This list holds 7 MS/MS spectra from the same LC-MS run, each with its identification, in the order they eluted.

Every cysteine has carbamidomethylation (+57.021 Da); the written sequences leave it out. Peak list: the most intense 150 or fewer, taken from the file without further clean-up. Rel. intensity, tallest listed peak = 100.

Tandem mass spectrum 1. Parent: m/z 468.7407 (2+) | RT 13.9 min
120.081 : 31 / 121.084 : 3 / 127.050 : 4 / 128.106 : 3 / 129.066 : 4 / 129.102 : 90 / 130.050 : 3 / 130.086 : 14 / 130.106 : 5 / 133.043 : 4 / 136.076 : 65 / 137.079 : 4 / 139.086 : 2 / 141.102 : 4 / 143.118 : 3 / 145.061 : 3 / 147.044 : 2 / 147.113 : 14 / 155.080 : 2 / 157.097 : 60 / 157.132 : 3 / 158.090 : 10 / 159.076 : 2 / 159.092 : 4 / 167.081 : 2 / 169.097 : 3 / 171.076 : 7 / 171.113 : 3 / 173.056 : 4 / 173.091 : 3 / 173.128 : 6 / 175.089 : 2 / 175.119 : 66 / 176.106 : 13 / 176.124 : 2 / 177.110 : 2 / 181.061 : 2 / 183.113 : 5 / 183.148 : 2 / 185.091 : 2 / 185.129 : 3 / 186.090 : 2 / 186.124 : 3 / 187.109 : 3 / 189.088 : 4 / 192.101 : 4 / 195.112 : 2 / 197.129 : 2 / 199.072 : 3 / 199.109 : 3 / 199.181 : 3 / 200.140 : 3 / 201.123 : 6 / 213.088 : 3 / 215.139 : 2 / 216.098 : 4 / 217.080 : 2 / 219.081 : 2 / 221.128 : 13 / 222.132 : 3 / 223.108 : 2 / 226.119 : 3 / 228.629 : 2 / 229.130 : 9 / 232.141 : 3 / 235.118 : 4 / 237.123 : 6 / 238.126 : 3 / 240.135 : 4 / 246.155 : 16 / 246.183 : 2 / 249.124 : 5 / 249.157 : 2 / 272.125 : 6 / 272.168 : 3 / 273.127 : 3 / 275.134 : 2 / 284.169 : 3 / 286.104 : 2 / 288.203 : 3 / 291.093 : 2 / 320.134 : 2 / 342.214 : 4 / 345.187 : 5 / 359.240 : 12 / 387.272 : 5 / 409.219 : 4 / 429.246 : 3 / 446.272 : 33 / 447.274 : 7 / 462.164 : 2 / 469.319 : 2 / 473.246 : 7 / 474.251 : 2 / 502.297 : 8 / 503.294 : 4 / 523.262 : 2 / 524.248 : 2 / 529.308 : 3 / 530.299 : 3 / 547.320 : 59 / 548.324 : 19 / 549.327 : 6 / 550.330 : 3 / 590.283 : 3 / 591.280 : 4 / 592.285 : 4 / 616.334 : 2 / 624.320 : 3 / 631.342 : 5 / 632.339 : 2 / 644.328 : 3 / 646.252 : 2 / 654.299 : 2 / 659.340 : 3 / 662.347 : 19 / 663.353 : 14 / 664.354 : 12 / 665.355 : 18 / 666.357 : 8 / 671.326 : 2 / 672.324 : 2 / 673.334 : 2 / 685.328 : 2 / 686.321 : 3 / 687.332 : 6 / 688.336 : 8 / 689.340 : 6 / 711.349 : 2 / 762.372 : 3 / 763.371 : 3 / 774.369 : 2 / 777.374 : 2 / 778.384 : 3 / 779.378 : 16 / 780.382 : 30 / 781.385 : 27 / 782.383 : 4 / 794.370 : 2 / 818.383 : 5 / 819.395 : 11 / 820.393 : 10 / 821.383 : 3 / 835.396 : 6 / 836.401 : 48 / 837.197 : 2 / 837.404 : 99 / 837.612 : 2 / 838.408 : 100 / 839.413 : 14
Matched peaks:
- 129.102: a2
- 175.119: y1
- 157.097: b2
- 547.320: y5
- 446.272: y4
- 662.347: y6
- 548.324: y5 13C
- 665.355: y6 13C3
- 246.155: y2
- 663.353: y6 13C
- 359.240: y3
- 664.354: y6 13C2
- 158.090: y1-NH3
- 229.130: y2-NH3
- 447.274: y4 13C
- 549.327: y5 13C2
- 272.125: b3
- 130.106: a2 13C
- 342.214: y3-NH3
- 550.330: y5 13C3
- 429.246: y4-NH3
- 530.299: y5-NH3
- 529.308: y5-H2O
- 778.384: y7 13C
- 176.124: y1 13C
- 139.086: b2-H2O
- 777.374: y7
ID: VGDDTSLAR as its M+3 isotope
Confidence: very strong

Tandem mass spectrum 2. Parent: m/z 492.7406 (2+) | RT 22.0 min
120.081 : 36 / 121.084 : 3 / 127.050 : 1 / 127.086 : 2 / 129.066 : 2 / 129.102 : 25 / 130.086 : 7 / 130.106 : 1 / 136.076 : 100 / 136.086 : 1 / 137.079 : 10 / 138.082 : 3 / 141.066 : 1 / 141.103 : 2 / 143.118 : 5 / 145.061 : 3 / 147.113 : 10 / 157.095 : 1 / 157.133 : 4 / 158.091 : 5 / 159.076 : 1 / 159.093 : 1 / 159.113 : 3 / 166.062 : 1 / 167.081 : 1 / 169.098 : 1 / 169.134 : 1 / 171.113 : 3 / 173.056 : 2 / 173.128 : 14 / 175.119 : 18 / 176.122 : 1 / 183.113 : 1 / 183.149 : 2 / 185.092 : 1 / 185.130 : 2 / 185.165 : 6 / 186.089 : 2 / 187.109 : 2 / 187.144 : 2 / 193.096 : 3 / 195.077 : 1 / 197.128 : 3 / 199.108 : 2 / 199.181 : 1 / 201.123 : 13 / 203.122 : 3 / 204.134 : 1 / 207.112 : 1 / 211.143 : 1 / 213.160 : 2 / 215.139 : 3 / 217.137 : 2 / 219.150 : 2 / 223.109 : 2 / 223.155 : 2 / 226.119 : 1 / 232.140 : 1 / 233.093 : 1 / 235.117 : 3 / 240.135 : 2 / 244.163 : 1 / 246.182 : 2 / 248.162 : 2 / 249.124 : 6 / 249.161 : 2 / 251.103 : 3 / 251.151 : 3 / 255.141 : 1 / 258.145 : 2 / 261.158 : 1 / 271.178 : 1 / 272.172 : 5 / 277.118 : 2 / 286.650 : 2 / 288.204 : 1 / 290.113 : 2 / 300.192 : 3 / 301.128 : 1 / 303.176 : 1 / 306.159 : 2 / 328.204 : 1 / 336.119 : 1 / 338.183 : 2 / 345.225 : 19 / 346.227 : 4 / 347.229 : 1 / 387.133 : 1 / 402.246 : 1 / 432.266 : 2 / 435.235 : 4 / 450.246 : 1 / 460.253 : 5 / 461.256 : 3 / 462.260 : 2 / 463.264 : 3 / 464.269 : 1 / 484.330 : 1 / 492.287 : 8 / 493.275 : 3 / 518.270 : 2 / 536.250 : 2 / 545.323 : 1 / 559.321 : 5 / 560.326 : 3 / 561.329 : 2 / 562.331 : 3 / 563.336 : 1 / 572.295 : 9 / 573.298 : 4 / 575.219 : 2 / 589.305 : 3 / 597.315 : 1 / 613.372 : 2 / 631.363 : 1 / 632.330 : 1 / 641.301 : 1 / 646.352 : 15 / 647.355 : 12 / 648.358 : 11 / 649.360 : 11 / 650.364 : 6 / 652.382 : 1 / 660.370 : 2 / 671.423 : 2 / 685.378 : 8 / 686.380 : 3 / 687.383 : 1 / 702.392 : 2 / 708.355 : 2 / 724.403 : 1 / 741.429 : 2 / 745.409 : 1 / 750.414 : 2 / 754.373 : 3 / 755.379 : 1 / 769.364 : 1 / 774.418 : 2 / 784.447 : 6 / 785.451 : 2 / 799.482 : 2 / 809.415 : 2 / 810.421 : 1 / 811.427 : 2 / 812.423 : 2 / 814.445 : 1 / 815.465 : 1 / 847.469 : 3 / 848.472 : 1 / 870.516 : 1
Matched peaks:
- 136.076: Y immonium
- 345.225: y3
- 175.119: y1
- 646.352: y6
- 647.355: y6 13C
- 649.360: y6 13C3
- 648.358: y6 13C2
- 137.079: Y immonium 13C
- 460.253: y4
- 559.321: y5
- 158.091: y1-NH3
- 346.227: y3 13C
- 560.326: y5 13C
- 562.331: y5 13C3
- 145.061: a2
- 173.056: b2
- 561.329: y5 13C2
- 812.423: y7 13C3
- 811.427: y7 13C2
- 809.415: y7
- 288.204: y2
- 347.229: y3 13C2
- 176.122: y1 13C
- 810.421: y7 13C
- 336.119: b3
- 271.178: y2-NH3
- 159.093: y1-NH3 13C
ID: DGYSVDGLR as its M+3 isotope
Confidence: very strong

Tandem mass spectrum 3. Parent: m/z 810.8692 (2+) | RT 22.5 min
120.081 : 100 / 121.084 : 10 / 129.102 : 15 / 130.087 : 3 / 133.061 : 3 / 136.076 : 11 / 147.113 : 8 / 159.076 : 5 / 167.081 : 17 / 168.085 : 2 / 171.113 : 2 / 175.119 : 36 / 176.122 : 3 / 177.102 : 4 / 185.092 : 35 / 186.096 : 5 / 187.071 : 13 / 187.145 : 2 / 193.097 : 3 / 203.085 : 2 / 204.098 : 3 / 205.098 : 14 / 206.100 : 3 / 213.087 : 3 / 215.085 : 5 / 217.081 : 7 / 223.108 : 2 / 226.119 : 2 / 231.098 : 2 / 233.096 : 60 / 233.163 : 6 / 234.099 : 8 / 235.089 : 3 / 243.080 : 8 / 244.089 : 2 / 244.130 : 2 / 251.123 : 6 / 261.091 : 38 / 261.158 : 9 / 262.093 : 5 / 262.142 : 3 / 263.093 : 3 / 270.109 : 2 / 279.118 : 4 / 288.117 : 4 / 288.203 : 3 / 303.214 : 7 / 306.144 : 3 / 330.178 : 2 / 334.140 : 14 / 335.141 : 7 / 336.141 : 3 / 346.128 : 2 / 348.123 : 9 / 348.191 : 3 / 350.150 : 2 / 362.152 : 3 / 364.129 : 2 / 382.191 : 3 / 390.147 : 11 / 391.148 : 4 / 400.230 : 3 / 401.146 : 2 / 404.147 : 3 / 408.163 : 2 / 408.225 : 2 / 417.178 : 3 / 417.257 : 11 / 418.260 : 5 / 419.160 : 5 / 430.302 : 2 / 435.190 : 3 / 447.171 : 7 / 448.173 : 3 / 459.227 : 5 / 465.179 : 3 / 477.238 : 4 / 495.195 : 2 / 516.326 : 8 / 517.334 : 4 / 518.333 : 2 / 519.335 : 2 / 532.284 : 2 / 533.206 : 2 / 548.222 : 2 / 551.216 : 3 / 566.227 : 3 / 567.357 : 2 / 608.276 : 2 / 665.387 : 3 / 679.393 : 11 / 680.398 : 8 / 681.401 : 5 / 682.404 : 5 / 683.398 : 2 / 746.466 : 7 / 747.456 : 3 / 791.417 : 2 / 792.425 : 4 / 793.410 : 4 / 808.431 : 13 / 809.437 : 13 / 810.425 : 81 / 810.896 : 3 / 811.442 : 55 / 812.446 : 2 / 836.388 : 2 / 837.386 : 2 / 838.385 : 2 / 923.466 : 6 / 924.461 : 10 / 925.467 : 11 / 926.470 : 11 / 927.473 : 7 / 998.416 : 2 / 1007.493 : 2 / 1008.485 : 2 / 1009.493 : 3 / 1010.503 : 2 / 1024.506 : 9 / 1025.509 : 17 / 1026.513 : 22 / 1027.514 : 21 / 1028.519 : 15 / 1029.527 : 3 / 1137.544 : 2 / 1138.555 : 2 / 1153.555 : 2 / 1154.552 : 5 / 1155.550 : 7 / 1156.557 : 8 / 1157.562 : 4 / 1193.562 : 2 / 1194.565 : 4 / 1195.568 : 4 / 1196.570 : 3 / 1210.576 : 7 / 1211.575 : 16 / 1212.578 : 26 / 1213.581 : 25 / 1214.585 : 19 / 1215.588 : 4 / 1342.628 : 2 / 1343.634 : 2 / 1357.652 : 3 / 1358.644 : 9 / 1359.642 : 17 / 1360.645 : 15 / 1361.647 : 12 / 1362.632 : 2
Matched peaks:
- 120.081: F immonium
- 233.096: a2
- 261.091: b2
- 175.119: y1
- 1212.578: y10 13C2
- 1213.581: y10 13C3
- 1026.513: y8 13C2
- 1027.514: y8 13C3
- 1359.642: y11 13C2
- 1025.509: y8 13C
- 1211.575: y10 13C
- 1360.645: y11 13C3
- 334.140: FGE internal
- 205.098: FG internal
- 808.431: y6
- 187.071: GE internal
- 809.437: y6 13C
- 417.257: y3
- 390.147: b3-H2O
- 925.467: y7 13C2
- 926.470: y7 13C3
- 679.393: y5
- 136.076: Y immonium
- 924.461: y7 13C
- 121.084: F immonium 13C
- 1024.506: y8
- 1358.644: y11 13C
- 680.398: y5 13C
- 516.326: y4
- 1156.557: y9 13C3
- 234.099: a2 13C
- 243.080: b2-H2O
- 217.081: TD internal
- 1155.550: y9 13C2
- 447.171: b4-H2O
- 303.214: y2
- 335.141: FGE internal 13C
- 1210.576: y10
- 923.466: y7
- 251.123: MF-CO internal
- 1154.552: y9 13C
- 418.260: y3 13C
- 262.093: b2 13C
- 159.076: GE-CO internal
- 682.404: y5 13C3
- 681.401: y5 13C2
- 517.334: y4 13C
- 792.425: y6-NH3 13C
- 1195.568: y10-NH3 13C2
- 1194.565: y10-NH3 13C
- 288.117: GET internal
- 279.118: MF internal
- 391.148: b3-H2O 13C
- 177.102: FG-CO internal
- 206.100: FG internal 13C
- 400.230: y3-NH3
- 213.087: ET-H2O internal
- 1357.652: y11
- 1196.570: y10-NH3 13C3
- 176.122: y1 13C
- 465.179: b4
- 435.190: FGET internal
- 336.141: MFG internal
- 448.173: b4-H2O 13C
- 1153.555: y9
- 791.417: y6-NH3
- 518.333: y4 13C2
- 408.163: b3
- 1193.562: y10-NH3
- 270.109: GET-H2O internal
- 231.098: ET internal
- 519.335: y4 13C3
- 1007.493: y8-NH3
ID: EMFGETDEYVNKR as its M+3 isotope
Confidence: very strong

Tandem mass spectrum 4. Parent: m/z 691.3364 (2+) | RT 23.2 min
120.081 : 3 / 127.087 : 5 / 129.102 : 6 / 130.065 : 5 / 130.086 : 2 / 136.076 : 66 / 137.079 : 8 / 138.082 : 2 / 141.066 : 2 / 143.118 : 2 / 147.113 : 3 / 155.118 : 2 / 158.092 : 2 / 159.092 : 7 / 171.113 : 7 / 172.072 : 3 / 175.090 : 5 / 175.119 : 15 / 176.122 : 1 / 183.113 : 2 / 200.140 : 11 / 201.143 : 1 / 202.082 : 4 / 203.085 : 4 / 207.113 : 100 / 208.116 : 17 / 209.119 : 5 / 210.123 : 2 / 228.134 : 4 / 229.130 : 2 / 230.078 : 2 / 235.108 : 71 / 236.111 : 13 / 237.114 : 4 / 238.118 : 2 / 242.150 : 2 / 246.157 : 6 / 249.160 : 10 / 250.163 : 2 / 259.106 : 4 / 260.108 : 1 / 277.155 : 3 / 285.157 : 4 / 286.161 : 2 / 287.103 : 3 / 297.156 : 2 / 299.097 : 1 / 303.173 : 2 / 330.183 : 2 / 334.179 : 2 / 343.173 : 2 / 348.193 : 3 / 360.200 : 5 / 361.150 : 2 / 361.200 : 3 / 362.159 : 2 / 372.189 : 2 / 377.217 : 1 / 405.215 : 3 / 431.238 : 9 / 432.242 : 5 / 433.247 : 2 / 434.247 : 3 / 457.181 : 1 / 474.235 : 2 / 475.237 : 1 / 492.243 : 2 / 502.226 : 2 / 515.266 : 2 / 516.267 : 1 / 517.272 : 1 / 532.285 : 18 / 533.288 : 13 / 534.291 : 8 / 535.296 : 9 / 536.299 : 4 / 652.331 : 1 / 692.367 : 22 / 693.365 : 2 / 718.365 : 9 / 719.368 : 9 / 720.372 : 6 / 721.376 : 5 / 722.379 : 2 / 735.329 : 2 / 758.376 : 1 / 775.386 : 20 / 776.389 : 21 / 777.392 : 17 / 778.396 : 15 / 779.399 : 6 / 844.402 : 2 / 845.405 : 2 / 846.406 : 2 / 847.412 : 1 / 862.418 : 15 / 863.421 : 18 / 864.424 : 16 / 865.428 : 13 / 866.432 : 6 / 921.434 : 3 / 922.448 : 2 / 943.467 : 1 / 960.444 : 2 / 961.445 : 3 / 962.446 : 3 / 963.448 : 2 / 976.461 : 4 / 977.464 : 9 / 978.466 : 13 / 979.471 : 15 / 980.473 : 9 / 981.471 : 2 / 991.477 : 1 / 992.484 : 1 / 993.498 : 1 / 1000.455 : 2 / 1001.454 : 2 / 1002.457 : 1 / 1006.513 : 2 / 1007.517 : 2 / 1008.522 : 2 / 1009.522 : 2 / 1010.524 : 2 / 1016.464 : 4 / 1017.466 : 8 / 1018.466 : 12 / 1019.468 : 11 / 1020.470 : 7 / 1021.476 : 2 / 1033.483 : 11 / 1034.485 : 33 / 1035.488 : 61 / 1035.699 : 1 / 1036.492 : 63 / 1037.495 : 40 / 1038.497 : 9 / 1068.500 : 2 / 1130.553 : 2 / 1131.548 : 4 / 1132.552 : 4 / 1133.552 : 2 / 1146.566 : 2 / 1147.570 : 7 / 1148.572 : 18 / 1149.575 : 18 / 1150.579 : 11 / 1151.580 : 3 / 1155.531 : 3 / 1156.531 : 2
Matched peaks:
- 207.113: a2
- 235.108: b2
- 136.076: Y immonium
- 1034.485: y10 13C
- 776.389: y7 13C
- 775.386: y7
- 863.421: y8 13C
- 532.285: y5
- 777.392: y7 13C2
- 208.116: a2 13C
- 864.424: y8 13C2
- 175.119: y1
- 778.396: y7 13C3
- 862.418: y8
- 533.288: y5 13C
- 865.428: y8 13C3
- 236.111: b2 13C
- 1033.483: y10
- 249.160: YI-CO internal
- 431.238: y4
- 718.365: y6
- 719.368: y6 13C
- 977.464: y9 13C
- 1017.466: y10-NH3 13C
- 534.291: y5 13C2
- 137.079: Y immonium 13C
- 1147.570: y11 13C
- 171.113: IG internal
- 159.092: W immonium
- 720.372: y6 13C2
- 246.157: y2
- 360.200: y3
- 209.119: a2 13C2
- 721.376: y6 13C3
- 432.242: y4 13C
- 285.157: IGN internal
- 202.082: NS internal
- 976.461: y9
- 237.114: b2 13C2
- 259.106: GNS internal
- 1016.464: y10-NH3
- 348.193: b3
- 405.215: b4
- 277.155: YI internal
- 172.072: GN internal
- 433.247: y4 13C2
- 158.092: y1-NH3
- 334.179: YIG internal
- 343.173: y3-NH3
- 250.163: YI-CO internal 13C
- 1146.566: y11
- 138.082: Y immonium 13C2
- 229.130: y2-NH3
- 845.405: y8-H2O 13C
- 143.118: IG-CO internal
- 330.183: b3-H2O
- 286.161: IGN internal 13C
- 372.189: IGNS internal
- 846.406: y8-H2O 13C2
- 210.123: a2 13C3
- 844.402: y8-H2O
- 502.226: b5-NH3
- 260.108: GNS internal 13C
- 847.412: y8-H2O 13C3
- 377.217: a4
- 176.122: y1 13C
ID: AYIGNSGWTANAR as its M+1 isotope
Confidence: very strong

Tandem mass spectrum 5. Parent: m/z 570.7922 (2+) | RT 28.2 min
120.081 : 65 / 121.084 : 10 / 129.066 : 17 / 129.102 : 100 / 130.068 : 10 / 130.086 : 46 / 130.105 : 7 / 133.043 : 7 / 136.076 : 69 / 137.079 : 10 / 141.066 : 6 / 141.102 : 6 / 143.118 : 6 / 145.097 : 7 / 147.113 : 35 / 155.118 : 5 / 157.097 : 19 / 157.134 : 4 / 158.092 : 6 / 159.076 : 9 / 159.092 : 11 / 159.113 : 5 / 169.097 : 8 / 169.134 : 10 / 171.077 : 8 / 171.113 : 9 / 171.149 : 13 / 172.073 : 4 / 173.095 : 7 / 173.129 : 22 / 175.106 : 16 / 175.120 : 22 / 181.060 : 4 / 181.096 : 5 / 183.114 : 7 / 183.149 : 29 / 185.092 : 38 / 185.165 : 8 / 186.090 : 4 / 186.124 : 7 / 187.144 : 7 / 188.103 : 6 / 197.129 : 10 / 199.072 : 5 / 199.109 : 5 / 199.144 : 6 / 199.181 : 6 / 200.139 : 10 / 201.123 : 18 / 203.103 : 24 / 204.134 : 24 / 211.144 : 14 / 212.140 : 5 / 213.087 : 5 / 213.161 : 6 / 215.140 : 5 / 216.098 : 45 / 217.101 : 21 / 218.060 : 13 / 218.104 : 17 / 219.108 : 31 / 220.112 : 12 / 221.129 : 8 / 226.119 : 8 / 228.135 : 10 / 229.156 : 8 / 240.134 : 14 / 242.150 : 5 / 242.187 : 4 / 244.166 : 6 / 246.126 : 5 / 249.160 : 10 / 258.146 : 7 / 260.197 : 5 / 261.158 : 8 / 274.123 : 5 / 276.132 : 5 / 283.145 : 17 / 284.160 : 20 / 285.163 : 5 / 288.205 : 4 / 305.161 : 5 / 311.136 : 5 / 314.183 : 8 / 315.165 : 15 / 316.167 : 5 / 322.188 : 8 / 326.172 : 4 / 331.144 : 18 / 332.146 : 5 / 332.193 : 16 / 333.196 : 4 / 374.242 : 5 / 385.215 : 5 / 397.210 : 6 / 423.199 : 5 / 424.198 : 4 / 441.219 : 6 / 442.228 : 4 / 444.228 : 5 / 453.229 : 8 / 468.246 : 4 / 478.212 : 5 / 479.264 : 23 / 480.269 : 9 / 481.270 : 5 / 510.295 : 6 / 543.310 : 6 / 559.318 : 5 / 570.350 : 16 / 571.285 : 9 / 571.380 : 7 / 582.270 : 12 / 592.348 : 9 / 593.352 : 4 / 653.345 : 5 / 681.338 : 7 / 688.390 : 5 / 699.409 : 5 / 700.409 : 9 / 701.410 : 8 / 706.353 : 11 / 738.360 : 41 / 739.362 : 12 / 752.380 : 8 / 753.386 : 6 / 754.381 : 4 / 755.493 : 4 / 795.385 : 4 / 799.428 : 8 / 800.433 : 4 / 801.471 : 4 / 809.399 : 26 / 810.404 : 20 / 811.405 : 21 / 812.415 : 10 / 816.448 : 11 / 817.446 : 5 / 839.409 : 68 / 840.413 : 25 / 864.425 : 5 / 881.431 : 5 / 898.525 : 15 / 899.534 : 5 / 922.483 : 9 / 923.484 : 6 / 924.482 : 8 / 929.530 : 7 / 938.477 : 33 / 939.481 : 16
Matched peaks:
- 129.102: y1-H2O
- 120.081: F immonium
- 130.086: y1-NH3
- 216.098: b2
- 147.113: y1
- 809.399: y7
- 204.134: y2
- 479.264: y4
- 811.405: y7 13C2
- 810.404: y7 13C
- 331.144: IGC internal
- 332.193: y3
- 315.165: y3-NH3
- 121.084: F immonium 13C
- 812.415: y7 13C3
- 922.483: y8
- 480.269: y4 13C
- 592.348: y5
- 314.183: y3-H2O
- 453.229: y8-NH3++
- 752.380: y6
- 924.482: y8 13C2
- 133.043: C(cam) immonium
- 186.124: y2-H2O
- 130.105: y1-H2O 13C
- 923.484: y8 13C
- 188.103: a2
- 753.386: y6 13C
- 332.146: IGC internal 13C
- 199.072: b2-NH3
- 444.228: IGCI internal
- 481.270: y4 13C2
- 316.167: y3-NH3 13C
- 478.212: GCIF internal
- 333.196: y3 13C
- 593.352: y5 13C
ID: TNIGCIFQGK as its M+3 isotope
Confidence: very strong

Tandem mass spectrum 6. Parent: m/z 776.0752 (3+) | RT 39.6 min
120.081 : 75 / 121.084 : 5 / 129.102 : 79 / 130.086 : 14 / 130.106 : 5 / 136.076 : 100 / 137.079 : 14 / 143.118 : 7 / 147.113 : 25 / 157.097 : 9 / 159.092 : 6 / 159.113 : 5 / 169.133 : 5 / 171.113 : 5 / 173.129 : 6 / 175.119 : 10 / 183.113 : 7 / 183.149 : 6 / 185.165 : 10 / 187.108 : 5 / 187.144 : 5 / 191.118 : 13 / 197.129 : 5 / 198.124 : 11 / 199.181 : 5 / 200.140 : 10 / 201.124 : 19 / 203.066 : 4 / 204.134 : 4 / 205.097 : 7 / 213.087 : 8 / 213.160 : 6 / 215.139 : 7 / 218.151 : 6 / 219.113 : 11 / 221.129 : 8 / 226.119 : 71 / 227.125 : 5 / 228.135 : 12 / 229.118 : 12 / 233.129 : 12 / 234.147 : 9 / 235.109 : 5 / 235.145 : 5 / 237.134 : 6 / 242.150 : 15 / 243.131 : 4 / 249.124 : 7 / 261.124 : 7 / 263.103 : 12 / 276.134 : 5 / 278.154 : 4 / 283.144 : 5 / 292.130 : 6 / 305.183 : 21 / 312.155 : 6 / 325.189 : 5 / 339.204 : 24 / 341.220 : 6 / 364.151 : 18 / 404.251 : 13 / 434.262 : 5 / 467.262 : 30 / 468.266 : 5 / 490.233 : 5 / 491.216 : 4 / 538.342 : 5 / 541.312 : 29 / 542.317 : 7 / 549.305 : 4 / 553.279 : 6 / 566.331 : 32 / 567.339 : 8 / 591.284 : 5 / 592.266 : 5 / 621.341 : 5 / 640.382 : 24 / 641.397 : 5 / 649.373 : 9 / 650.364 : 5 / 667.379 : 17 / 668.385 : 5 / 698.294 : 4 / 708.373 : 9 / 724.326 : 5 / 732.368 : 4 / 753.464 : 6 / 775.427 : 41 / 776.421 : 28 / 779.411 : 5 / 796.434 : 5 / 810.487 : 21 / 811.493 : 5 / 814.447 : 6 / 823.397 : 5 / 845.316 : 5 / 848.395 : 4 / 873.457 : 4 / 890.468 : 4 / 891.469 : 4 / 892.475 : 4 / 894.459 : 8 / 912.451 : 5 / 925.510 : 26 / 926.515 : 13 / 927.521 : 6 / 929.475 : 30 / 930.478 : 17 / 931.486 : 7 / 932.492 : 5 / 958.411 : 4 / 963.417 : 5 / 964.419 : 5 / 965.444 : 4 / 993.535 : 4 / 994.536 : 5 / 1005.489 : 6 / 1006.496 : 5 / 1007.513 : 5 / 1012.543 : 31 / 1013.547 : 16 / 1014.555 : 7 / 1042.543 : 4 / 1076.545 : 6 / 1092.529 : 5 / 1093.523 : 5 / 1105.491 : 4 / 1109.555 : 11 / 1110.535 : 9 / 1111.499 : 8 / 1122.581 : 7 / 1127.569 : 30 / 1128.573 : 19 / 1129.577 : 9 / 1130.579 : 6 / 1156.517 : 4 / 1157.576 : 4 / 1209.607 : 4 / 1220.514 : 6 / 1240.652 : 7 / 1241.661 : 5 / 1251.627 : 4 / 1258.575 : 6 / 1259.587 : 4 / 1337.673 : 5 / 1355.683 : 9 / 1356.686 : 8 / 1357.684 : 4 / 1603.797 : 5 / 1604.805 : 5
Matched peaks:
- 129.102: a2
- 120.081: F immonium
- 566.331: PQIQV internal
- 1012.543: y10
- 467.262: PQIQ internal
- 1127.569: y11
- 541.312: y5
- 925.510: y9
- 147.113: y1
- 339.204: PQI internal
- 640.382: y6
- 305.183: y3
- 810.487: y8
- 1128.573: y11 13C
- 201.124: y2-NH3
- 364.151: TFD internal
- 667.379: PQIQVT internal
- 1013.547: y10 13C
- 130.086: y1-NH3
- 404.251: y4
- 926.515: y9 13C
- 1109.555: y11-H2O
- 200.140: y2-H2O
- 157.097: b2
- 1129.577: y11 13C2
- 1110.535: y11-NH3
- 1355.683: y13
- 567.339: PQIQV internal 13C
- 1356.686: y13 13C
- 1014.555: y10 13C2
- 542.317: y5 13C
- 1240.652: y12
- 218.151: y2
- 1130.579: y11 13C3
- 753.464: y7
- 1076.545: y20-NH3++
- 341.220: IQV internal
- 927.521: y9 13C2
- 1604.805: y15 13C
- 811.493: y8 13C
- 121.084: F immonium 13C
- 325.189: VPQ internal
- 668.385: PQIQVT internal 13C
- 1241.661: y12 13C
- 468.266: PQIQ internal 13C
- 994.536: y10-H2O
- 1337.673: y13-H2O
- 1603.797: y15
- 130.106: a2 13C
- 1357.684: y13 13C2
- 491.216: FDID internal
ID: GVPQIQVTFDIDSN(+0.98)GIVHVSAK as its M+1 isotope
Confidence: strong

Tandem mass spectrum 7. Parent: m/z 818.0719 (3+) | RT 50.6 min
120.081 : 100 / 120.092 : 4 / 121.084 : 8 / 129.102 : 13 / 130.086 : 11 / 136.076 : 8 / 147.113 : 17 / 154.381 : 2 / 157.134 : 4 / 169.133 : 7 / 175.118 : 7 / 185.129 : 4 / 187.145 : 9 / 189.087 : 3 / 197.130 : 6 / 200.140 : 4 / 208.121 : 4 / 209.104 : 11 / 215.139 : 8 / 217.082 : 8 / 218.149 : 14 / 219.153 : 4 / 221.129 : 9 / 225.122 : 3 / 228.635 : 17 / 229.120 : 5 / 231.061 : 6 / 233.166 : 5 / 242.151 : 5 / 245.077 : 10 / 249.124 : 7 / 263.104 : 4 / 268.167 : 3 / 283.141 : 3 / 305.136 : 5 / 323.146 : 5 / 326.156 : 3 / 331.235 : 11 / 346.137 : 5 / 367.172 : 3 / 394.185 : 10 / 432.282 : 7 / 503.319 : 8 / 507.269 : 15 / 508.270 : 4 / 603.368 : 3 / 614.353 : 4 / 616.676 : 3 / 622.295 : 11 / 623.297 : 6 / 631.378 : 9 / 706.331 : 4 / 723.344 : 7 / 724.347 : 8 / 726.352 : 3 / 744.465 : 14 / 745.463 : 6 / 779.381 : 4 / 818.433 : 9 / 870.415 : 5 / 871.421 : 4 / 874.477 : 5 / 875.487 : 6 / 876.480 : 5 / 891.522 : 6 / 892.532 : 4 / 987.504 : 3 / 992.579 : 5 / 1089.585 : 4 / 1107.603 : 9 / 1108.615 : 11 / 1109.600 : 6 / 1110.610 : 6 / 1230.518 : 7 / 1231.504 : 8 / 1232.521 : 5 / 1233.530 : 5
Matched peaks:
- 120.081: F immonium
- 147.113: y1
- 507.269: b5
- 744.465: y7
- 218.149: y2
- 129.102: y1-H2O
- 1108.615: y10 13C
- 209.104: b2
- 331.235: y3
- 622.295: b6
- 130.086: y1-NH3
- 394.185: b4
- 245.077: DE internal
- 187.145: TL-CO internal
- 631.378: y6
- 221.129: TF-CO internal
- 1107.603: y10
- 215.139: TL internal
- 503.319: y5
- 217.082: DT internal
- 724.347: b7 13C
- 121.084: F immonium 13C
- 432.282: y4
- 723.344: b7
- 249.124: TF internal
- 197.130: TL-H2O internal
- 623.297: b6 13C
- 745.463: y7 13C
- 231.061: DD internal
- 891.522: y8
- 992.579: y9
- 305.136: b3-H2O
- 323.146: b3
- 870.415: b8
- 242.151: LQ internal
- 229.120: LD internal
- 263.104: FD internal
- 185.129: AL internal
- 871.421: b8 13C
- 200.140: y2-H2O
- 614.353: y6-NH3
- 157.134: AL-CO internal
- 508.270: b5 13C
- 892.532: y8 13C
- 219.153: y2 13C
- 1089.585: y10-H2O
- 189.087: DT-CO internal
ID: HANALDTFDDEIDTFLQATLAK as its M+3 isotope
Confidence: very strong

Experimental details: The protease used was trypsin. These are HCD spectra acquired on Q Exactive HF.